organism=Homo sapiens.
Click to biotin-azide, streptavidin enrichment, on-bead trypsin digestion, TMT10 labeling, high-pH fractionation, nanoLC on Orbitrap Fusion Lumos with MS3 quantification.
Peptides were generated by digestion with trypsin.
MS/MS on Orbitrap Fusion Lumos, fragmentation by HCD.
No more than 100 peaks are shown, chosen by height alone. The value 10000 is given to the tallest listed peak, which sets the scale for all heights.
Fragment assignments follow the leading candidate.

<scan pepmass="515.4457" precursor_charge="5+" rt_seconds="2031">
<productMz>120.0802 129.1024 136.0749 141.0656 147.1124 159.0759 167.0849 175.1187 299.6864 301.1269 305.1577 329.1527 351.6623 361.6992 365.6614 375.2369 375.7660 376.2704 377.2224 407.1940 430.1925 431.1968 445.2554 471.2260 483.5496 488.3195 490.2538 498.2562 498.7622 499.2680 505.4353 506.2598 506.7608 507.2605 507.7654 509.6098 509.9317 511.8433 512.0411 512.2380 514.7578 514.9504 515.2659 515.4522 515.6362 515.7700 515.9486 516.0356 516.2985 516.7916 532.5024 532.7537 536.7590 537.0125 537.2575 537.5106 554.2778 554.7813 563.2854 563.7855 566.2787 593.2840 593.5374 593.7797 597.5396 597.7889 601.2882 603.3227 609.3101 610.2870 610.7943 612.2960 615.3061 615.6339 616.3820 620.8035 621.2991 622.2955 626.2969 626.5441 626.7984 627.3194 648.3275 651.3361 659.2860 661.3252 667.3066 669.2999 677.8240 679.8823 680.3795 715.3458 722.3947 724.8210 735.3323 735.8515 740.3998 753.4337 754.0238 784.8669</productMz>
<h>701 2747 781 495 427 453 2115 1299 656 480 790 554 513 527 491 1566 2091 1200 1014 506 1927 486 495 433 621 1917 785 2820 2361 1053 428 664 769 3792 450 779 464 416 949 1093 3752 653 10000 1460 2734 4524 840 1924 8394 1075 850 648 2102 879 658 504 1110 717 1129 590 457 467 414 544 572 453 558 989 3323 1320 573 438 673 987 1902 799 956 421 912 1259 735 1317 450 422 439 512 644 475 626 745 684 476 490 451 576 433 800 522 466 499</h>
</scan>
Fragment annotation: 175.12: y1 +R, 375.24: y3 +SL, 488.32: y4 +L, 616.38: y5 +Q, 753.43: y6 +H, 377.22: y6++, 563.29: y9++ +ENE, 620.80: y10++ +D, 677.82: y11++ +N, 735.33: y12++ +D, 784.87: y13++ +V, 566.28: y14+++ +K, 615.31: y15+++ +F, 715.35: y17+++ +YH, 430.19: b4, 365.66: b6++ +YH, 610.29: b10++, 407.19: b10+++, 667.31: b11++ +N, 724.82: b12++ +D, 483.55: b12+++, 299.69: y5-H2O++, 490.25: y8-NH3++, 554.28: y9-H2O++, 612.30: y10-NH3++, 669.30: y11-NH3++, 601.29: b10-H2O++, 159.08: a2, 511.84: precursor-H2O^5, 512.04: precursor-NH3^5, 120.08: imm F, 136.07: imm Y, 431.20: b4 isotope, 512.24: precursor-NH3^5 isotope, 554.78: y9-H2O++ isotope, 563.79: y9++ isotope, 610.79: b10++ isotope
Suggested sequence: ADKDYHFKVDNDENEHQLSLR, probability 99%
PTMs: none; Monoisotopic mass: 2572.1942 Da; Bond coverage: 13 of 20; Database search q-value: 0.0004; From protein: Nucleophosmin (NPM1, P06748)